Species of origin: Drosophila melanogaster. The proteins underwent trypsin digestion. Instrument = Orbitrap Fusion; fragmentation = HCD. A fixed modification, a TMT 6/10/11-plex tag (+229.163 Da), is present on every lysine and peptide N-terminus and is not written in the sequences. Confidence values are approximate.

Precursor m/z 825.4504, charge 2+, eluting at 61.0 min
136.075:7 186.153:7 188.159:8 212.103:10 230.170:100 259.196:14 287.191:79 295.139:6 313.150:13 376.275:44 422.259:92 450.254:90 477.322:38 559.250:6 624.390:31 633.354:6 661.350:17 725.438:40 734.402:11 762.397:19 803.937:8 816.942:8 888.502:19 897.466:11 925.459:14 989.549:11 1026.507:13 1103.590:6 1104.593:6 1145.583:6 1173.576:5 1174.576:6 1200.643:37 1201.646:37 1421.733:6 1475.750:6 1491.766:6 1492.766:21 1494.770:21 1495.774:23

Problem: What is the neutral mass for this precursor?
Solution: 1648.886 Da, calculated as (m/z − 1.00728) × 2.

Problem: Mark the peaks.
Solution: y1 (376.275) | y2 (477.322) | y3 (624.390) | y4 (725.438) | y5 (888.502) | y6 (989.549) | y7 (1103.590) | y8 (1200.643) | b1 (287.191) | b2 (450.254) | b4 (661.350) | b5 (762.397) | b6 (925.459) | b7 (1026.507) | b8 (1173.576) | a1 (259.196) | a2 (422.259) | a4 (633.354) | a5 (734.402) | a6 (897.466) | a8 (1145.583) | p-NH3++ (816.942) | internal PN (212.103) | internal PNT-H2O (295.139) | internal PNT (313.150) | imm(Y) (136.075) | cleaved tag (230.170) | y7 isotope (1104.593) | b8 isotope (1174.576) | y8 isotope (1201.646)

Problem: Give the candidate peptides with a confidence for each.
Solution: GYPNTYTFTK
Probability correct: 99%
Lower-ranked matches: none close

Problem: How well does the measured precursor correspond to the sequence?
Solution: The calculated m/z equals 825.4506; accordingly, the error equals -0.2 ppm.

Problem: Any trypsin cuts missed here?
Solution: No missed cleavages.

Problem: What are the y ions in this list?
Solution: y1, y2, y3, y4, y5, y6, y7 and y8.

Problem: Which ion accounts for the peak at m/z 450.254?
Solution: The ion observed at m/z 450.254 is b2. It represents the first 2 residues (GY), charge 1+.